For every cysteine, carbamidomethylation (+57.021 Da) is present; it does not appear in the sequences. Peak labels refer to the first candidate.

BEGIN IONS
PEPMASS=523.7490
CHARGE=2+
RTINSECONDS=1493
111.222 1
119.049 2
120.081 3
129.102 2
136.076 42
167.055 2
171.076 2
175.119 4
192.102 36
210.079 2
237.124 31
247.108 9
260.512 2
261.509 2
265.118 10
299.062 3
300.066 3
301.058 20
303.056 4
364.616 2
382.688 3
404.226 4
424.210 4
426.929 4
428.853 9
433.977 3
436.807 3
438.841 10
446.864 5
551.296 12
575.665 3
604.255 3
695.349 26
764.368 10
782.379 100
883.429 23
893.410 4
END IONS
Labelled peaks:
  175.119 y1+ +R
  404.226 y3+ +QT
  551.296 y4+ +F
  695.349 y6+ +GS
  782.379 y7+ +S
  883.429 y8+ +T
  265.118 b2+ +YT
  764.368 y7-H2O+
  382.688 y7-H2O++
  247.108 b2-H2O+
  237.124 a2+
  120.081 imm. F
  136.076 imm. Y
Likeliest peptide: YTSGSFQTR
Confidence: 99%
Mods: none
Molecular formula: C45H67N13O16
Intensity explained: 68%
Species: Homo sapiens
Observed mass: 1045.483 Da

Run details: Sample organism: Homo sapiens. Fragmented using HCD.